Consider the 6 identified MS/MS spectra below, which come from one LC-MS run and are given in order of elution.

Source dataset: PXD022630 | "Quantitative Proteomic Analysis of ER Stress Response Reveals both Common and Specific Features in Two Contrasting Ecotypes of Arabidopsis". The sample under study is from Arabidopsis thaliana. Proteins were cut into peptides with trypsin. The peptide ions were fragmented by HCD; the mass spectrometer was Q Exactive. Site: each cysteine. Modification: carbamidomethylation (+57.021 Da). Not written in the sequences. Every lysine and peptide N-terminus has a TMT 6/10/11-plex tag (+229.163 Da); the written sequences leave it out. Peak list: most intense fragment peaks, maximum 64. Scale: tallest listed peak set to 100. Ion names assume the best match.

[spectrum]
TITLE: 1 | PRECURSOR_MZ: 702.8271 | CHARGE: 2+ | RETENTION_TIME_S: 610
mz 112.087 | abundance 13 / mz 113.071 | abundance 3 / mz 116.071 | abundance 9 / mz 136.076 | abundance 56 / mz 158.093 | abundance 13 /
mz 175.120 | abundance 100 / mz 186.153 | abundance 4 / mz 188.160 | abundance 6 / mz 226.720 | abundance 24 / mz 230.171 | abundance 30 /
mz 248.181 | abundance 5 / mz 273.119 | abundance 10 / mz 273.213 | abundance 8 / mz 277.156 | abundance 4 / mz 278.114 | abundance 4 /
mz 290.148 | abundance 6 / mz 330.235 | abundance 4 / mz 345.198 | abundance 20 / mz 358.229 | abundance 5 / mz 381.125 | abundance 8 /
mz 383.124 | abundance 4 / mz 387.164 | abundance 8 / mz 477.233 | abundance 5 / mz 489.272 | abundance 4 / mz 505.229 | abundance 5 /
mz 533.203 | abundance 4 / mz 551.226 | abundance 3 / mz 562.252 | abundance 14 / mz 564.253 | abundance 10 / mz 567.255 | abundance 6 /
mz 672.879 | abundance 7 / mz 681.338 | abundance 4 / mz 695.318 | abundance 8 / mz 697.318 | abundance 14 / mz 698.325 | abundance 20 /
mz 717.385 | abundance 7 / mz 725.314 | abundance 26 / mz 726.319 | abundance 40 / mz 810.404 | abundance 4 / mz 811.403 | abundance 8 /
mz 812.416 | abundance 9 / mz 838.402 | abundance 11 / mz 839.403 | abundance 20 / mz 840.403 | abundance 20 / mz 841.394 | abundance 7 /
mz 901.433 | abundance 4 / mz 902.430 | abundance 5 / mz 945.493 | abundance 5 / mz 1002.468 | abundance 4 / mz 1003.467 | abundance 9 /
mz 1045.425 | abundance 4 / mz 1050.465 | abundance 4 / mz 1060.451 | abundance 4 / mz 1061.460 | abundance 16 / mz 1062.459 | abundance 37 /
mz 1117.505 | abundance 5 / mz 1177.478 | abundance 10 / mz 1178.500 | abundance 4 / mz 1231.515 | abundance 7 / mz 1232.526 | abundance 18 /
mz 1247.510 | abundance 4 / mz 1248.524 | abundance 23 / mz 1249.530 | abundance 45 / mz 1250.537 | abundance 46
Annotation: y1 175.120, y2 290.148, y4 567.255, y8 1060.451, b1 345.198, b2 505.229, b3 562.252, b4 725.314, b5 838.402, y1-NH3 158.093, y2-NH3 273.119, y3-NH3 387.164, a2 477.233, a4 697.318, a5 810.404, int CGY 381.125, Imm-R-NH3 112.087, Imm-Y 136.076, whole tag 230.171
Proposed sequence: DCGYIYNDR
Estimated confidence: 0.90
Matched intensity: 41%
Bonds covered: 7 of 8

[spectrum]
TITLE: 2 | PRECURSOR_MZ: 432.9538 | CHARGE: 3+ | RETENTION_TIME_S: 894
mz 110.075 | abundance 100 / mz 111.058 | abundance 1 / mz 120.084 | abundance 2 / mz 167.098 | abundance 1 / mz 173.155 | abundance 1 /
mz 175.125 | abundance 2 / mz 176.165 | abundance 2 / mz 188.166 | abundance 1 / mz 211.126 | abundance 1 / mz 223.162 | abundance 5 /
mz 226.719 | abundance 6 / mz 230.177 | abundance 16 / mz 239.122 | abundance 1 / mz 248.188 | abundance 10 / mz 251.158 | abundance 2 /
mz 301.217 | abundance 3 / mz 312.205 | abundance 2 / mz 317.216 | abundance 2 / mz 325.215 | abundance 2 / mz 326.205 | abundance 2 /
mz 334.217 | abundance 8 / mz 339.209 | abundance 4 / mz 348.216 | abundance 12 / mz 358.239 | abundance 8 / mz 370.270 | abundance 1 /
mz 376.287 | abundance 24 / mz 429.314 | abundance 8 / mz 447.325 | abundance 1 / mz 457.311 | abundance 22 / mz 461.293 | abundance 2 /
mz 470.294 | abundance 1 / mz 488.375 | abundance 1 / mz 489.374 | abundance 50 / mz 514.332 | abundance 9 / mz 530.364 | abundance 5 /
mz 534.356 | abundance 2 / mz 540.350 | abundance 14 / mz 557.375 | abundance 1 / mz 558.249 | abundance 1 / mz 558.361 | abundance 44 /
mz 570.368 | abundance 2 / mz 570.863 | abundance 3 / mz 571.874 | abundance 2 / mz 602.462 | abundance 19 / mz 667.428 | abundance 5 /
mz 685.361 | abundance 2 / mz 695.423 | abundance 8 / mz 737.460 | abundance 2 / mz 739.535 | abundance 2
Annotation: y1 376.287, y2 489.374, y3 602.462, y4²⁺ 370.270, b1 301.217, b2 358.239, b3 457.311, b4 558.361, b5 695.423, b5²⁺ 348.216, b4-H2O 540.350, b5-H2O²⁺ 339.209, a3 429.314, a4 530.364, a5 667.428, int TH-CO 211.126, int HI-CO 223.162, int TH 239.122, int HI 251.158, Imm-H 110.075, whole tag 230.177
Proposed sequence: AGVTHILK
Estimated confidence: 0.99
Matched intensity: 83%
Bonds covered: 7 of 7

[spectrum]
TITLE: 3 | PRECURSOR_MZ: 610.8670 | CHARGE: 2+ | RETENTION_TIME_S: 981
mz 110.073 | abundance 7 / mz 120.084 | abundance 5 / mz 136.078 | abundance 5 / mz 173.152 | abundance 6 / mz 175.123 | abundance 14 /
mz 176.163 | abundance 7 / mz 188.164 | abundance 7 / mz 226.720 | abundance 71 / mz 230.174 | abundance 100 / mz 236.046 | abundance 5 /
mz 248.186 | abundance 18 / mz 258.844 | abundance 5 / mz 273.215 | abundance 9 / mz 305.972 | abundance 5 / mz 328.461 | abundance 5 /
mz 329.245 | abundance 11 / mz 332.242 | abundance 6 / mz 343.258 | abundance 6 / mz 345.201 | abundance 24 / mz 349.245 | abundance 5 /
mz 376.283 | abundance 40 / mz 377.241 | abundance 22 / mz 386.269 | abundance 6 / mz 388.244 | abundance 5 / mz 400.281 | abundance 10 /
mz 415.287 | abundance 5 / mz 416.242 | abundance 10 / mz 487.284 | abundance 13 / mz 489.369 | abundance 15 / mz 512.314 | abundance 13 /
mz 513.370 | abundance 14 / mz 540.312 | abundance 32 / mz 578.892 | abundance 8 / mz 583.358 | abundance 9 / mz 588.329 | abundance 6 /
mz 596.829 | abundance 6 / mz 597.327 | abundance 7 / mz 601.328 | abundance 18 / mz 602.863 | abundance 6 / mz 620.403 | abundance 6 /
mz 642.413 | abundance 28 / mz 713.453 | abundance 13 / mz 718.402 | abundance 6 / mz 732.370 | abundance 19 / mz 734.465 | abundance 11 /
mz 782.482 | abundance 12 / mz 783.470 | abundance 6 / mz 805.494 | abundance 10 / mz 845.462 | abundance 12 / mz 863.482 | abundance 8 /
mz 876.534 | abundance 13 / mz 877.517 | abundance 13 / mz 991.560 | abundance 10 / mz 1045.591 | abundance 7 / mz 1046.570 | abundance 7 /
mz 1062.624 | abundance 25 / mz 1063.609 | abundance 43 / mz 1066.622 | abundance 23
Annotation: y1 376.283, y2 489.369, y3 620.403, y4 734.465, y5 805.494, y6 876.534, b1 345.201, b2 416.242, b3 487.284, b4 601.328, b5 732.370, b6 845.462, a2 388.244, whole tag 230.174
Proposed sequence: DAANMLK
Estimated confidence: 0.99
Matched intensity: 35%
Bonds covered: 6 of 6

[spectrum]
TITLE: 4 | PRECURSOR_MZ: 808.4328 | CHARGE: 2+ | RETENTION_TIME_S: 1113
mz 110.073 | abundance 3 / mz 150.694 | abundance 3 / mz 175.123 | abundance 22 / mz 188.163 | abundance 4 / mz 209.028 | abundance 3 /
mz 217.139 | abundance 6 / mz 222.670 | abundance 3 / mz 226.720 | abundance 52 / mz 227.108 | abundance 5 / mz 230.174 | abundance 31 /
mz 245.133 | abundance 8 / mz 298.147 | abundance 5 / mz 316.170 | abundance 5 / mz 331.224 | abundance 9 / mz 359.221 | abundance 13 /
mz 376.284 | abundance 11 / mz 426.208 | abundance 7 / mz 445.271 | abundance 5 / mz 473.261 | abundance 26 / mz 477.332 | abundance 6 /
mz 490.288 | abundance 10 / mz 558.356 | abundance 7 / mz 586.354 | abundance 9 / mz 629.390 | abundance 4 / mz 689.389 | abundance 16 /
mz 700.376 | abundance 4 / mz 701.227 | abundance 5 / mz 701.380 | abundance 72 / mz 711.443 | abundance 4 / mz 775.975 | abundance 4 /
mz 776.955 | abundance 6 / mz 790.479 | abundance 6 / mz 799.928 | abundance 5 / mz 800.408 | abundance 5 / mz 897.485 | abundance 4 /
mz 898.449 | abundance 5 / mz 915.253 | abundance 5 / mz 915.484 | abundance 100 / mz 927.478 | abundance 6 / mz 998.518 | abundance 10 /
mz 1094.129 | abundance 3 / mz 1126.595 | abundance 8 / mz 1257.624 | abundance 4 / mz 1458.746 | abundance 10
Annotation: y1 175.123, y4 490.288, y6 689.389, y8 915.484, b1 359.221, b2 473.261, b3 586.354, b4 701.380, b6 927.478, b7 998.518, b8 1126.595, y7-H2O 800.408, y8-H2O 897.485, y8-NH3 898.449, a1 331.224, a2 445.271, a3 558.356, prec-NH3²⁺ 799.928, int PF-CO 217.139, int PE 227.108, int PF 245.133, int PEA 298.147, int PFA 316.170, int PEAQ 426.208, whole tag 230.174
Proposed sequence: ENIDPEAQPFAR
Estimated confidence: 0.99
Matched intensity: 74%
Bonds covered: 8 of 11

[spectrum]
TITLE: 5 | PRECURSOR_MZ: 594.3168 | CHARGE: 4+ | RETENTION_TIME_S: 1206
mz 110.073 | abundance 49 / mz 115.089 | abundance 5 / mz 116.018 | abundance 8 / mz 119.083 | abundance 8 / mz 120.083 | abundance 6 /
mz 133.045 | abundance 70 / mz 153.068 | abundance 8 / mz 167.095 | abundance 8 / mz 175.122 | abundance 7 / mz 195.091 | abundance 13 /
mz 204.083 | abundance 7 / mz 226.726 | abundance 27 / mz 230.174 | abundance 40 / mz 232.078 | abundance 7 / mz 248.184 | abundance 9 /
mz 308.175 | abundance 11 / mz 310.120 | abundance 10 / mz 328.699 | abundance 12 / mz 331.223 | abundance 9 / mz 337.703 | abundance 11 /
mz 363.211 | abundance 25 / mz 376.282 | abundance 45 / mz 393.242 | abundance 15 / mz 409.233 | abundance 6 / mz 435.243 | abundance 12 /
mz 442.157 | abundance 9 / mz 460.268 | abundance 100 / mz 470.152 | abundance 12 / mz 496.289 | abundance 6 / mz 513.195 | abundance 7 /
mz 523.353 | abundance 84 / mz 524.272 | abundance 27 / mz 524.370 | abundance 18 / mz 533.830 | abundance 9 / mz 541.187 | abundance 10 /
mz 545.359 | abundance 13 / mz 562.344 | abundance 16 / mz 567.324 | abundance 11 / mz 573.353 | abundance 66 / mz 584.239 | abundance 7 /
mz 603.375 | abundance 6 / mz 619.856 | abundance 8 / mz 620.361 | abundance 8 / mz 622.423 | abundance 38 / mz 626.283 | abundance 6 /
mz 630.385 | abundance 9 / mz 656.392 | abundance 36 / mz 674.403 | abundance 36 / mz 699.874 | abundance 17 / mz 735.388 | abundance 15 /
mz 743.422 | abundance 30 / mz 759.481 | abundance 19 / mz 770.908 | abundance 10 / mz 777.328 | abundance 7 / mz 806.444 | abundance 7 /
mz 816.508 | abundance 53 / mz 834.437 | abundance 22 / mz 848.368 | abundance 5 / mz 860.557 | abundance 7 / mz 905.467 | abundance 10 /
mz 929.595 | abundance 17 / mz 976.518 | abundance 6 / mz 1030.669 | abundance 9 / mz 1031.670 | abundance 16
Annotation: y1 376.282, y2 523.353, y3 622.423, y4 759.481, y5 816.508, y6 929.595, y7²⁺ 533.830, y8²⁺ 562.344, y9²⁺ 619.856, y10²⁺ 699.874, y11²⁺ 735.388, y12²⁺ 770.908, b1 331.223, b2 460.268, b3 573.353, b4 674.403, b5 834.437, b6 905.467, b7 976.518, b4-H2O 656.392, a3 545.359, a5 806.444, int GH-CO 167.095, int GH 195.091, int CA-CO 204.083, int CA 232.078, int GHL 308.175, int DGH 310.120, int CDGH 470.152, Imm-H 110.073, Imm-F 120.083, Imm-C(cam) 133.045, whole tag 230.174, y9²⁺ M+1 620.361
Proposed sequence: TEITCAACDGHLGHVFK
Estimated confidence: 0.99
Matched intensity: 72%
Bonds covered: 16 of 16

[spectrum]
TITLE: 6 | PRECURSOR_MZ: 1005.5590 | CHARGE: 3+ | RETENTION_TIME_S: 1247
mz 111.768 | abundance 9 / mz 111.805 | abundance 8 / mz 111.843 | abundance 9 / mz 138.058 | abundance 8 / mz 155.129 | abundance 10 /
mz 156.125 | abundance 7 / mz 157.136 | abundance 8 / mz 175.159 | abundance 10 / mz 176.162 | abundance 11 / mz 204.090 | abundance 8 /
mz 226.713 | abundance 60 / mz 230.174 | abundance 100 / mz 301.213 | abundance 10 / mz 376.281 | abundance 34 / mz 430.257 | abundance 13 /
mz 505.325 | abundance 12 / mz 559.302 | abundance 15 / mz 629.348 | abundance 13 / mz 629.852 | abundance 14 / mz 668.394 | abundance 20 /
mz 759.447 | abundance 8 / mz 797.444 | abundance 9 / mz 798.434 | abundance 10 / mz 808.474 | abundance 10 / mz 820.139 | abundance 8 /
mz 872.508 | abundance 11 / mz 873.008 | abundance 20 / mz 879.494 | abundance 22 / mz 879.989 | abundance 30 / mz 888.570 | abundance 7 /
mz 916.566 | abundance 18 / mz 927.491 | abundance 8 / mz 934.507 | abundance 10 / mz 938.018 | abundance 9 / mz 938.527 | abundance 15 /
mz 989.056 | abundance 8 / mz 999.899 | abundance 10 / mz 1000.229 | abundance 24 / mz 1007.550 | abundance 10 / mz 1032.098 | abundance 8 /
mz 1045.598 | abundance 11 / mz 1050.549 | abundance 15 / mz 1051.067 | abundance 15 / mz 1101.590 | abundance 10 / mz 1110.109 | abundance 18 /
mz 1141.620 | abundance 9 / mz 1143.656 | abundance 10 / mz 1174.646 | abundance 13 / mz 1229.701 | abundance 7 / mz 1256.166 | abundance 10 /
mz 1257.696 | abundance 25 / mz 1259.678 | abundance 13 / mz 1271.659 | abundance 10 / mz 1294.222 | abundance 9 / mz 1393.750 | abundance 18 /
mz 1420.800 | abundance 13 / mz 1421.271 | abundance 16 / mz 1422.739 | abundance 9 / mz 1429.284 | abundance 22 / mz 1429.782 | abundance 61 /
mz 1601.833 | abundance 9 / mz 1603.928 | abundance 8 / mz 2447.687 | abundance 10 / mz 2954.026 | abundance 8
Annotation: y1 376.281, y2 505.325, y3 668.394, y4 797.444, y8 1271.659, y10²⁺ 879.494, b1 301.213, b2 430.257, b3 559.302, b4 916.566, b7 1257.696, b7²⁺ 629.348, b9²⁺ 872.508, b10²⁺ 938.018, a4 888.570, a7 1229.701, whole tag 230.174, b7²⁺ M+1 629.852, b9²⁺ M+1 873.008, y10²⁺ M+1 879.989, b10²⁺ M+1 938.527
Proposed sequence: AEEKPEDKEMTLEEYEK
Estimated confidence: 0.99
Matched intensity: 42%
Bonds covered: 11 of 16